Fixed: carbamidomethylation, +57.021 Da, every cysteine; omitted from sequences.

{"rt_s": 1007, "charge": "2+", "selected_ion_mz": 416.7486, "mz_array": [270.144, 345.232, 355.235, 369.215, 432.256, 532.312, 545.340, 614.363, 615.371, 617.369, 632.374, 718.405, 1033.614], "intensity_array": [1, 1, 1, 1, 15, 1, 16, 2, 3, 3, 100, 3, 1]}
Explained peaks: 270.144 -> b3-H2O, 432.256 -> y4, 545.340 -> y5, 614.363 -> y6-H2O, 632.374 -> y6
Best match: SISISVAR
Estimated probability: 90%
Formula: C35H65N11O12 | Calculated mass: 831.4814 Da | Precursor mass error: +1.5 ppm | Matched intensity: 90% | Bond coverage: 3 of 7 | Neutral mass: 831.483 Da

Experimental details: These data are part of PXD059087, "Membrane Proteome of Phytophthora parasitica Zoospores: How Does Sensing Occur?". Sample source (organism): Phytophthora nicotianae. Sample conditions: material: zoospore cell body membrane fraction; time: zoospore stage; medium: V8 liquid medium, then 2% water agar for 7 days, zoospores released in water; extract: membrane-enriched (Mem-PER), SDS-PAGE gel band in-gel tryptic digest. Proteins were subjected to digestion with trypsin. The data come from timsTOF Pro.